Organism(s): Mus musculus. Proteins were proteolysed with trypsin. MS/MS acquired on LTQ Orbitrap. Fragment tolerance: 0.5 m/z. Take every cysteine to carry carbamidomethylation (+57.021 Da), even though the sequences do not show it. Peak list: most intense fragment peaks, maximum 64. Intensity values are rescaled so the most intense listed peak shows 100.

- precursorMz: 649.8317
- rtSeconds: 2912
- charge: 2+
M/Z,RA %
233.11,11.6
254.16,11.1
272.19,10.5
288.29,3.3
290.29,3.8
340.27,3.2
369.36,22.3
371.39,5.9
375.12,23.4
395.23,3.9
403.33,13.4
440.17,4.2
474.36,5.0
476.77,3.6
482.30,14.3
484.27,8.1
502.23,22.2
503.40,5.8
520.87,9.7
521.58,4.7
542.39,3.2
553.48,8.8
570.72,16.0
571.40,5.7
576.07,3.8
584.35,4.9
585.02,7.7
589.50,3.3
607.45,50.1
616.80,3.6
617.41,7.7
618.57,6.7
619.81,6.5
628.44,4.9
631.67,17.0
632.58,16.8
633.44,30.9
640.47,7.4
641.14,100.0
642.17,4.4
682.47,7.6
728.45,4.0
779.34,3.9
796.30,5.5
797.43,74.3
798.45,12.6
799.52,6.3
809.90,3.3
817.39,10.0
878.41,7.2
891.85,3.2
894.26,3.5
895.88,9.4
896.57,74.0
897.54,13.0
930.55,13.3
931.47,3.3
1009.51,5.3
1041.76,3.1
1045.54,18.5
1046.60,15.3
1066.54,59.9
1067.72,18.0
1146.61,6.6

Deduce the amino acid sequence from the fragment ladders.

Since the precursor at m/z 649.8317 has charge 2+, its neutral mass is 1297.649 Da.

Beginning at water plus a proton (19.018), read the y ions from the C-terminus:
y? 254.16: +235.14 = a gap, left open
y? 369.36: +115.20 = D
y? 482.30: +112.94 = L/I
y? 553.48: +71.18 = A
y? 682.47: +128.99 = E
y? 797.43: +114.96 = D
y? 896.57: +99.14 = V
y? 1009.51: +112.94 = L/I
y? 1066.54: +57.03 = G
What remains between the final y ion and the whole peptide (MH+)? 232.12 = a gap, perhaps M + T

b series from the N-terminal end, starting value H+ (1.007):
b2 233.11: +232.10 = a gap, perhaps M + T
b3 290.29: +57.18 = G
b4 403.33: +113.04 = L/I
b5 502.23: +98.90 = V
b6 617.41: +115.18 = D
b8 817.39: +199.98 = a gap, perhaps A + E, or L/I + S, or T + V
b9 930.55: +113.16 = L/I
b10 1045.54: +114.99 = D
b11 1146.61: +101.07 = T
Last b ion to MH+ minus water: 134.04 = a gap, left open

So far the sequence reads [232.10 Da]GLVDEALDT[134.04 Da], with masses in place of the unread parts. Each L may be isoleucine.

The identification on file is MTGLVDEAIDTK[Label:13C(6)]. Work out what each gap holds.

- MT: calculated 232.088, observed 232.10
- K[Label:13C(6)]: calculated 134.115, observed 134.04
Peptide mass: 1297.653 Da (calculated).

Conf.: 99%
Peak annotations: y2+ = 254.16, y3+ = 369.36, y4+ = 482.30, y5+ = 553.48, y6+ = 682.47, y7+ = 797.43, y8+ = 896.57, y9+ = 1009.51, y10+ = 1066.54, y11++ = 584.35, b2+ = 233.11, b3+ = 290.29, b4+ = 403.33, b5+ = 502.23, b6+ = 617.41, b8+ = 817.39, b9+ = 930.55, b10+ = 1045.54, b11+ = 1146.61, y7-H2O+ = 779.34, y8-H2O+ = 878.41, b3-H2O+ = 272.19, b5-H2O+ = 484.27, b7-H2O+ = 728.45, a4+ = 375.12, a5+ = 474.36, parent-H2O++ = 641.14, b5+ isotope = 503.40, y7+ isotope = 798.45, y8+ isotope = 897.54, b9+ isotope = 931.47, b10+ isotope = 1046.60, y10+ isotope = 1067.72